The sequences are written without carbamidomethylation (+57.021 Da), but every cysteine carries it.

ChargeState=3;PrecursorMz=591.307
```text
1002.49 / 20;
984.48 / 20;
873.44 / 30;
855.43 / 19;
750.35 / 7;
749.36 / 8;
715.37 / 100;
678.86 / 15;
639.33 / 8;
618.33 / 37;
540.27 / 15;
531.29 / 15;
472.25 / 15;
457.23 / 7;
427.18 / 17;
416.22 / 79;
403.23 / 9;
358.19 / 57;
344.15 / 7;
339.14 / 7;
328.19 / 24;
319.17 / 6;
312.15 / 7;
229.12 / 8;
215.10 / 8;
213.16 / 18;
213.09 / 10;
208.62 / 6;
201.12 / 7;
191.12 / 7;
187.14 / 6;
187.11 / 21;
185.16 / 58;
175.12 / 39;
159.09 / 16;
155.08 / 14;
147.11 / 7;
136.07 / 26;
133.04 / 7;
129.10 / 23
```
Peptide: VLDVETIEGTPSQLDR (99%)
Modifications: none; Elemental formula: C75H126N20O29; Share of listed intensity explained: 59%; Bond coverage: 8 of 15; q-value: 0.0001; Order not shown by the fragments: V1-L2, V4-I7, G9-T10, P11-S12, L14-D15
Assigned peaks: 715.37 [y6] | 185.16 [a2] | 358.19 [y6++] | 175.12 [y1] | 873.44 [y8] | 328.19 [b3] | 187.11 [internal-DV-CO] | 1002.49 [y9] | 984.48 [y9-H2O] | 855.43 [y8-H2O] | 213.16 [b2] | 531.29 [y4] | 403.23 [y3] | 229.12 [internal-LD] | 215.10 [internal-DV] | 639.33 [b6-H2O] | 457.23 [internal-LDVE] | 201.12 [internal-LD-CO] | 344.15 [internal-DVE]

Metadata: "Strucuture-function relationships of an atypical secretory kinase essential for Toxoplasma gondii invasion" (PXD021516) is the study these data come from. The sample analysed here came from Toxoplasma gondii GT1. Protease: trypsin. Measured on Q Exactive Plus.